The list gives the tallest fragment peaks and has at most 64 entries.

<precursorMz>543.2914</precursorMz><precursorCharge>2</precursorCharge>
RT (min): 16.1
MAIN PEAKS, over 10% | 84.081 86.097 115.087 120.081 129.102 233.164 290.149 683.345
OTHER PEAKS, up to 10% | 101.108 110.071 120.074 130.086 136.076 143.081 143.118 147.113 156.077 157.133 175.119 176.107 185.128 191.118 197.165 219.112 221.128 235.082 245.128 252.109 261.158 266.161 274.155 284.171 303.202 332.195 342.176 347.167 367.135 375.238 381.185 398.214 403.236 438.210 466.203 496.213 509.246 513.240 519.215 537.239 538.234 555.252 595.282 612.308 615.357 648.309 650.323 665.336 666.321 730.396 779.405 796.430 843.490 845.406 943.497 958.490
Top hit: AAFLAVDNHK (near certain)
Modifications: none; Mass error: +1.6 ppm; Explained intensity: 81%; Cleavages seen: 8 of 9; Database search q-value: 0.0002; Observed mass: 1084.568 Da; Residues the ladder does not order: none
Peaks accounted for:
147.113: y_1
284.171: y_2
398.214: y_3
513.240: y_4
612.308: y_5
683.345: y_6
342.176: y_6++
796.430: y_7
943.497: y_8
143.081: b_2
290.149: b_3
403.236: b_4
129.102: y_1-H2O
130.086: y_1-NH3
266.161: y_2-H2O
381.185: y_3-NH3
496.213: y_4-NH3
595.282: y_5-NH3
665.336: y_6-H2O
666.321: y_6-NH3
779.405: y_7-NH3
115.087: a_2
375.238: a_4
157.133: LA-CO internal
185.128: LA internal
191.118: AF-CO internal
219.112: AF internal
233.164: FL-CO internal
252.109: NH internal
261.158: FL internal
332.195: AFL internal
367.135: DNH internal
466.203: VDNH internal
84.081: Imm-K-NH3
86.097: Imm-L/I
101.108: Imm-K
110.071: Imm-H
120.081: Imm-F

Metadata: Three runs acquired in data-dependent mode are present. Digestion: trypsin. Peptide fragmentation: HCD.